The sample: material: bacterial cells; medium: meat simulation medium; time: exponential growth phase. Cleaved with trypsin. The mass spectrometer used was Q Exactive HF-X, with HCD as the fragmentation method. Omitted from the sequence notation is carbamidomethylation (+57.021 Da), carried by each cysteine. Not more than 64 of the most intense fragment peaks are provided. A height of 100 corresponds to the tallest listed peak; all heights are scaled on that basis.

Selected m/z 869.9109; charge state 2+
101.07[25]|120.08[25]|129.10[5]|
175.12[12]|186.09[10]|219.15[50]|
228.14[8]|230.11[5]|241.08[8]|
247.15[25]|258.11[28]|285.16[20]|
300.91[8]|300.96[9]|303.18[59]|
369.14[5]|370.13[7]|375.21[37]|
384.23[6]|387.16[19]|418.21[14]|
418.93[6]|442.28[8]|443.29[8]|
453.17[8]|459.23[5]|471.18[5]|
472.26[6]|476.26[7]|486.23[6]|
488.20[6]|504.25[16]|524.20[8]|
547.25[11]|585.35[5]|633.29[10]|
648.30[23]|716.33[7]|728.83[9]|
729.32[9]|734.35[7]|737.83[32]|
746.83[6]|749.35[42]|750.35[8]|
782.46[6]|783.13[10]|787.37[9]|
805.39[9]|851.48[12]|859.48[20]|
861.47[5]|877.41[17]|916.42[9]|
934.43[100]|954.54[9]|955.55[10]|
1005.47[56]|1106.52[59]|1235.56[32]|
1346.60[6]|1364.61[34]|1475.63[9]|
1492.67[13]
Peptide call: FVQEETAGQTTEDQR
How sure: firm, 99%
Next best: -
Molecular formula: C71H111N21O30 | Theoretical neutral mass: 1737.7806 Da | Mass error: +15.3 ppm | Intensity explained: 79% | Bonds covered: 13 of 14 | Protein match: ATP-dependent helicase/deoxyribonuclease subunit B (addB, A0AAW8RCI4) | Residues: 484-498
Explained peaks: 934.43: y8+ | 1106.52: y10+ | 303.18: y2+ | 1005.47: y9+ | 219.15: a2+ | 749.35: y6+ | 375.21: b3+ | 1364.61: y12+ | 1235.56: y11+ | 737.83: y13-H2O++ | 258.11: internal QE | 101.07: Q immonium | 247.15: b2+ | 120.08: F immonium | 648.30: y5+ | 387.16: internal QEE | 877.41: y7+ | 504.25: b4+ | 418.21: y3+ | 1492.67: y13+ | 175.12: y1+ | 547.25: y4+ | 186.09: internal GQ | 633.29: b5+ | 1475.63: y13-NH3+ | 805.39: b7+ | 916.42: y8-H2O+ | 787.37: b7-H2O+ | 228.14: internal VQ | 734.35: b6+ | 716.33: b6-H2O+ | 476.26: a4+ | 488.20: internal QEET | 486.23: internal VQEE | 1346.60: y12-H2O+ | 746.83: y13++ | 369.14: internal QEE-H2O | 230.11: internal QT